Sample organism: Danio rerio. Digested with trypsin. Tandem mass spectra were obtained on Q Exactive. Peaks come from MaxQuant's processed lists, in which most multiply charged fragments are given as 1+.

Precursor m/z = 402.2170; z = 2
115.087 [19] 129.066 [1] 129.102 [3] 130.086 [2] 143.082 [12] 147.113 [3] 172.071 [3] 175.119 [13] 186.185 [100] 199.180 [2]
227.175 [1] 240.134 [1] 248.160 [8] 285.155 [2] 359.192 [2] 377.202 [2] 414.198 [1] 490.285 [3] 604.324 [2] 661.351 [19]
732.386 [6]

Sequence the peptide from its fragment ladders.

The neutral mass is 802.419 Da for the 2+ precursor at m/z 402.2170.

y series from the C-terminal end, starting value H2O + H+ (19.018):
y1 147.113: +128.095 = K
y2 248.160: +101.047 = T
y3 377.202: +129.042 = E
y4 490.285: +113.083 = L/I
y5 604.324: +114.039 = N
y6 661.351: +57.027 = G
y7 732.386: +71.035 = A
Last y ion to whole peptide (MH+): 71.04 = A

The spectrum matches AAGNLETK, whose calculated mass is 802.418 Da. Note that the steps do not separate L from I.

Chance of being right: 0.99
Assignments: 115.087 (a2) | 129.102 (y1-H2O) | 130.086 (y1-NH3) | 143.082 (b2) | 147.113 (y1) | 248.160 (y2) | 285.155 (internal GNL) | 359.192 (y3-H2O) | 377.202 (y3) | 414.198 (internal GNLE) | 490.285 (y4) | 604.324 (y5) | 661.351 (y6) | 732.386 (y7)